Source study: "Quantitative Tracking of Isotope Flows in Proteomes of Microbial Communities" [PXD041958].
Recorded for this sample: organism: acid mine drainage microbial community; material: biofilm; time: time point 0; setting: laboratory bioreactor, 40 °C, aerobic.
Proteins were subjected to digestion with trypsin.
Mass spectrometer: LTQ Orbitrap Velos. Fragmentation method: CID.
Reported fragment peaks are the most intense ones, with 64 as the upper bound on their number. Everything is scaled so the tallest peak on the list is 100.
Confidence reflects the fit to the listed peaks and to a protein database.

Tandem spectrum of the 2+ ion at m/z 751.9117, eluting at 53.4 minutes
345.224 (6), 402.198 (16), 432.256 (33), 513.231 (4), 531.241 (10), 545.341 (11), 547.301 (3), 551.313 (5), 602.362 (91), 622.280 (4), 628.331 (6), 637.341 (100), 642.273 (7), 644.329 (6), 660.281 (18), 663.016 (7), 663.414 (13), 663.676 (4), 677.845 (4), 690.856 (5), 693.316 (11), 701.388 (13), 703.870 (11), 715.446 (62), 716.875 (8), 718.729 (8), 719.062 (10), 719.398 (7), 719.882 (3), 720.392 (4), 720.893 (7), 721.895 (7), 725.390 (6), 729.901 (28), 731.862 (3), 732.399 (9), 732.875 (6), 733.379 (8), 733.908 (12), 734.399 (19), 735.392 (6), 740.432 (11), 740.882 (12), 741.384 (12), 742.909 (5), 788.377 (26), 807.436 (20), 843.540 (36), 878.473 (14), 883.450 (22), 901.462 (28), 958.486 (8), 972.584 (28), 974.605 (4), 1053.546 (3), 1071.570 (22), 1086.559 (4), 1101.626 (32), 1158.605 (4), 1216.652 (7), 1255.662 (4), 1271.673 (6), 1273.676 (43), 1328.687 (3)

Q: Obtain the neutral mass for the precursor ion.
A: 1501.809 Da, calculated as (m/z − 1.00728) × 2.

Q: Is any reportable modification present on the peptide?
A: Yes, the peptide carries deamidation on Q5.

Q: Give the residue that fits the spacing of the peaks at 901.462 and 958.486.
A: Delta = 57.024; match: glycine (G) (residue mass 57.021).

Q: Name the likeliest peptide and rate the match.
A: TKGDQ(deam)EKLGLSLGR [99%]

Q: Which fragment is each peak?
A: 345.224 [y3], 402.198 [b4], 432.256 [y4], 513.231 [b5-18], 531.241 [b5], 545.341 [y5], 551.313 [y10^2], 602.362 [y6], 628.331 [y12-18^2], 637.341 [y12^2], 642.273 [b6-18], 660.281 [b6], 701.388 [y13^2], 715.446 [y7], 742.909 [precursor-18^2], 788.377 [b7], 843.540 [y8], 883.450 [b8-18], 901.462 [b8], 958.486 [b9], 972.584 [y9], 1071.570 [b10], 1101.626 [y10], 1158.605 [b11], 1216.652 [y11], 1255.662 [y12-18], 1271.673 [b12], 1273.676 [y12]

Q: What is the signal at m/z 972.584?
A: For m/z 972.584, the assignment is y9: the last 9 residues (EKLGLSLGR), charge 1+.

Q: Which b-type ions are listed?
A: b4, b5, b6, b7, b8, b9, b10, b11 and b12.

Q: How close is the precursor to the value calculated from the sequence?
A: theoretical_mz=751.9123; error=-0.8 ppm.